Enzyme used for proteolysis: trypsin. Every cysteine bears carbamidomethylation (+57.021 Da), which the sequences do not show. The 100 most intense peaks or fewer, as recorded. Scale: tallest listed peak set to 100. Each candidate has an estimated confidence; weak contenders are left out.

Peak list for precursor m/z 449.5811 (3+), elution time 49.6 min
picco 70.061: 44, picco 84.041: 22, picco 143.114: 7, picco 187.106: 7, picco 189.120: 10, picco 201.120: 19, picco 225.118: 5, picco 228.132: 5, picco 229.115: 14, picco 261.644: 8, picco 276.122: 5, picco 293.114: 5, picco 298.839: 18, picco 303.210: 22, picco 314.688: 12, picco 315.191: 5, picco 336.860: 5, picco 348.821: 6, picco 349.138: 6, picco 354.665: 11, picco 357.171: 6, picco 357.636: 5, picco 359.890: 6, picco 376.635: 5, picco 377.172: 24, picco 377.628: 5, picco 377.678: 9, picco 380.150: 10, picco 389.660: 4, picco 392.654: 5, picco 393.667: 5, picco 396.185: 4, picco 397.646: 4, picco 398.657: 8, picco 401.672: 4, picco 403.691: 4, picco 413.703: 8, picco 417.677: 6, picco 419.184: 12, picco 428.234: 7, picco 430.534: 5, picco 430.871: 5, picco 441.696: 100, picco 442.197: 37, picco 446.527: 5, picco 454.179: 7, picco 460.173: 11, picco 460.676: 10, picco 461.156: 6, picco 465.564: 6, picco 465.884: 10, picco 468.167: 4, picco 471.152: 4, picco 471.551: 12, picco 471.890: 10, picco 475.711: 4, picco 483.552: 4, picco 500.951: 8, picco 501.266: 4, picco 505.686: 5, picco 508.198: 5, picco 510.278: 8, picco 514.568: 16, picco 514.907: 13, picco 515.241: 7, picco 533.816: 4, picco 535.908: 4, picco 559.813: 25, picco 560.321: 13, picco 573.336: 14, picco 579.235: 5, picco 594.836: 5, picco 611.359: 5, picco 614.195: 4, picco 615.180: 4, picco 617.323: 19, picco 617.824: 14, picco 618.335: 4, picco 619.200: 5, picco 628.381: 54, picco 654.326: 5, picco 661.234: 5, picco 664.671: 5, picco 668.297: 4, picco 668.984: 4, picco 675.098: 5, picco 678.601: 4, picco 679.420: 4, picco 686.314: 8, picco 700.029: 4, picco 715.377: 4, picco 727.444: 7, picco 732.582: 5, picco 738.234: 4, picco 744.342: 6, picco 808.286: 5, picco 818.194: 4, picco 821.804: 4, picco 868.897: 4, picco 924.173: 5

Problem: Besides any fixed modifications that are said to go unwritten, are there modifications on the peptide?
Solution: None.

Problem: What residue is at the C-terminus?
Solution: R, that is, arginine.

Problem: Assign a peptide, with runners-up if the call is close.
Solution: LDVEYVPIDKR, 0.99

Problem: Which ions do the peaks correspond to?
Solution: 303.210 = y2, 628.381 = y5, 314.688 = y5^2+, 727.444 = y6, 510.278 = y8^2+, 559.813 = y9^2+, 617.323 = y10^2+, 229.115 = b2, 611.359 = y5-17, 501.266 = y8-18^2+, 201.120 = a2, 315.191 = y5^2+ iso1, 617.824 = y10^2+ iso1

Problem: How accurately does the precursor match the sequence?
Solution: Calculated m/z 449.5820 implies an error of -2.0 ppm.

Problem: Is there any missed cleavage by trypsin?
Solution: 1 left uncut: after K10.

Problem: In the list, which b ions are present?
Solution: b2.

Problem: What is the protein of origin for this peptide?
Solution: Citrate synthase (CSP5_0210, A0A1N5SFS3), residues 374 to 384; the same sequence is also encoded elsewhere (other genes: 1).